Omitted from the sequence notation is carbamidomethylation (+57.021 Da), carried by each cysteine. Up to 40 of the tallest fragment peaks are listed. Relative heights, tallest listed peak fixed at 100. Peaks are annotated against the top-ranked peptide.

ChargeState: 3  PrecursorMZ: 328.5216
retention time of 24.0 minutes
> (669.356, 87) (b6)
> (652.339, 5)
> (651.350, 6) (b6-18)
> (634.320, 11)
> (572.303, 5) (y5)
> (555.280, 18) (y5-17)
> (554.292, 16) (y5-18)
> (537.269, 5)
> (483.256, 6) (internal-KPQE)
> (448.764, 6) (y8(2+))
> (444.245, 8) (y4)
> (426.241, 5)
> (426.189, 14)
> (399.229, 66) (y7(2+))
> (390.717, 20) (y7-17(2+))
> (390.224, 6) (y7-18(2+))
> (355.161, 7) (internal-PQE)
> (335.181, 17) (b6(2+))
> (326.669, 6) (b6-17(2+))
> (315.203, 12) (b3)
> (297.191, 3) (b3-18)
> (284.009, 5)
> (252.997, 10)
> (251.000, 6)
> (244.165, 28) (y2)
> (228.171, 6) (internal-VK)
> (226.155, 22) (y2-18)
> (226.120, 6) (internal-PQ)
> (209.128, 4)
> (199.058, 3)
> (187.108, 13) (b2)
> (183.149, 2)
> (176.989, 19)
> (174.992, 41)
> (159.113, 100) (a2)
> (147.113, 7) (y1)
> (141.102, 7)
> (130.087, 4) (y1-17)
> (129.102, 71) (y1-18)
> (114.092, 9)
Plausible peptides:
1. SVKPQEAPK (confidence 0.99)
Theoretical neutral mass: 982.5447 Da; Error: -1.8 ppm; Backbone bonds with an ion: 8 of 8; Protein: G-patch domain and KOW motifs-containing protein (GPKOW, Q92917); Position in protein: 59-67; Precursor neutral mass: 982.543 Da; Order not shown by the fragments: none

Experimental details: The sample is from Homo sapiens. Fragmentation: HCD.